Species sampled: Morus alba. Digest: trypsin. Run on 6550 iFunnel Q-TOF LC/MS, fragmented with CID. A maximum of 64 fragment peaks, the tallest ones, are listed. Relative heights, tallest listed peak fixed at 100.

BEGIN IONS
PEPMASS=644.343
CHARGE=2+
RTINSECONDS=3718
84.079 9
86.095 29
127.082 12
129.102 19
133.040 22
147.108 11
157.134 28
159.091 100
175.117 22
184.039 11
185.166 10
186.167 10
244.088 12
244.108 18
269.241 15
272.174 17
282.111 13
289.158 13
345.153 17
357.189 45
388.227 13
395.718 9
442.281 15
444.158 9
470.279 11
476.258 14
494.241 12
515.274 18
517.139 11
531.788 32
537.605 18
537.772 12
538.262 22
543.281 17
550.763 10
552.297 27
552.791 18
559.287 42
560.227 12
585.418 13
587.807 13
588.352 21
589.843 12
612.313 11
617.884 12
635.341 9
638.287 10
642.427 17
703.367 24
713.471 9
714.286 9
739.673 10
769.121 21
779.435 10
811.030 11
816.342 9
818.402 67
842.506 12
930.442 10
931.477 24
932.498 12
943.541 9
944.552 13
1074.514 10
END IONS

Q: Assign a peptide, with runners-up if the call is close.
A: LGWIDDSIVNR
Chance of being right: 0.90

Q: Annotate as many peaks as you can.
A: imm W (159.091), y7 (818.402), b3 (357.189), y9(2+) (559.287), imm L/I (86.095), y8 (931.477), y6 (703.367), y1 (175.117), y5 (588.352), a4 (442.281), y3 (388.227), y2 (289.158), y10(2+) (587.807), b4 (470.279), y9-NH3(2+) (550.763), precursor-H2O(2+) (635.341)

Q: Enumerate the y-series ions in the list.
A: y1, y2, y3, y5, y6, y7, y8, y9 and y10.